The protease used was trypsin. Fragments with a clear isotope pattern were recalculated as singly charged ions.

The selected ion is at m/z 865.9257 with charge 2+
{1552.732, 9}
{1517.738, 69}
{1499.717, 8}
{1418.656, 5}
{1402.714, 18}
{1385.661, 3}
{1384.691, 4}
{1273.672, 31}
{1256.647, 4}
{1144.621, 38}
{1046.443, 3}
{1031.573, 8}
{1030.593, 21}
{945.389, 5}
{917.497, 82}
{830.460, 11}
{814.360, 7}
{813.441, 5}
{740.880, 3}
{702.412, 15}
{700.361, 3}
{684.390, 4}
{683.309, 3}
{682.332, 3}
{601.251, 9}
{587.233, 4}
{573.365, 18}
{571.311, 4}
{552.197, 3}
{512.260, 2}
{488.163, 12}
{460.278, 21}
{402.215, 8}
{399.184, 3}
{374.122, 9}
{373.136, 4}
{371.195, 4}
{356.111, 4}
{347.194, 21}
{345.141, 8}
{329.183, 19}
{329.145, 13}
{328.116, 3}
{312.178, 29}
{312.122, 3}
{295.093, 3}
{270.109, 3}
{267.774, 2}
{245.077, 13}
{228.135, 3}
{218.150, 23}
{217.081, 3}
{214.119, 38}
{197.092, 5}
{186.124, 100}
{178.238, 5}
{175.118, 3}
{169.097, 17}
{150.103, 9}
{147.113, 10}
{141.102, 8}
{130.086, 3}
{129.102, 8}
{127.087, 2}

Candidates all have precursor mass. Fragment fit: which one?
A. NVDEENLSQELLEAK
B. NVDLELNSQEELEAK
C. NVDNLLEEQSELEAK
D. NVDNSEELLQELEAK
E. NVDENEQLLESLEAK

Choice A (NVDEENLSQELLEAK). Count the b and y ions that match: 17 for A, 8 for B, 8 for C, 9 for D and 10 for E.

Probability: 99%
Marked peaks: 147.113 -> y1, 218.150 -> y2, 347.194 -> y3, 460.278 -> y4, 573.365 -> y5, 702.412 -> y6, 830.460 -> y7, 917.497 -> y8, 1030.593 -> y9, 1144.621 -> y10, 1273.672 -> y11, 1402.714 -> y12, 1517.738 -> y13, 214.119 -> b2, 329.145 -> b3, 587.233 -> b5, 814.360 -> b7, 129.102 -> y1-H2O, 130.086 -> y1-NH3, 329.183 -> y3-H2O, 684.390 -> y6-H2O, 813.441 -> y7-NH3, 1256.647 -> y11-NH3, 1384.691 -> y12-H2O, 1499.717 -> y13-H2O, 197.092 -> b2-NH3, 312.122 -> b3-NH3, 186.124 -> a2, 217.081 -> int(DE-CO), 228.135 -> int(NL), 245.077 -> int(DE), 345.141 -> int(SQE), 356.111 -> int(DEE-H2O), 371.195 -> int(QEL), 373.136 -> int(EEN), 374.122 -> int(DEE), 488.163 -> int(DEEN)